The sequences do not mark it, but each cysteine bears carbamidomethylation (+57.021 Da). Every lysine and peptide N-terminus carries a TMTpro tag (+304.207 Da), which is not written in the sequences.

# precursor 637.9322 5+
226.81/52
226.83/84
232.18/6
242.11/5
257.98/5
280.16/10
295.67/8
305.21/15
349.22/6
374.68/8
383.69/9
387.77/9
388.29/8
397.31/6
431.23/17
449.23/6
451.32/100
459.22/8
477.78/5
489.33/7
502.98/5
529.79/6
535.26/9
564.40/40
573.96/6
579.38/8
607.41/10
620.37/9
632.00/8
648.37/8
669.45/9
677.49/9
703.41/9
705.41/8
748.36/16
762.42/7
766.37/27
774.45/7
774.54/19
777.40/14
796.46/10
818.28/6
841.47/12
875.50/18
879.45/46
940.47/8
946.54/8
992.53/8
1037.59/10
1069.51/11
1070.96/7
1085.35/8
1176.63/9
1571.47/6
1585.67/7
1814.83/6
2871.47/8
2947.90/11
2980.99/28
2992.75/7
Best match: TQNEYEVIQSEDEVEGDAAPLLK
Certainty: 90%
Modified residues: only the fixed ones
Molecular formula: C126[13C]14H223N29[15N]4O50
Calculated monoisotopic mass: 3184.6273 Da
Cleavages seen: 8 of 22
Source protein: Uncharacterized protein (Bd3730, Q6MH33)
Species: Bdellovibrio bacteriovorus
Ion assignments: 305.21 cleaved tag | 387.77 y4^2 | 451.32 y1 | 564.40 y2 | 620.37 a3 | 648.37 b3 | 677.49 y3 | 774.54 y4 | 777.40 b4 | 940.47 b5 | 1069.51 b6

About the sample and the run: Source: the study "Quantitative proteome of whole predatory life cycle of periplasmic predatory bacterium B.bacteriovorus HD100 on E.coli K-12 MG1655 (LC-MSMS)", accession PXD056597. This sample is of Bdellovibrio bacteriovorus HD100 origin. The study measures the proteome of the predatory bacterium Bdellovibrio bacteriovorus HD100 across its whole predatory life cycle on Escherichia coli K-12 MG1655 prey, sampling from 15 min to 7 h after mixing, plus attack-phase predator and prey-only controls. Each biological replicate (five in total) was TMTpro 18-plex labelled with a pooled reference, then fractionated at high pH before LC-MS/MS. Experimental condition: strain: HD100 and K-12 MG1655; material: cell pellet; genotype: wild type; medium: Ca/HEPES buffer. Proteolysis was carried out with trypsin. MS instrument: Orbitrap Fusion Lumos.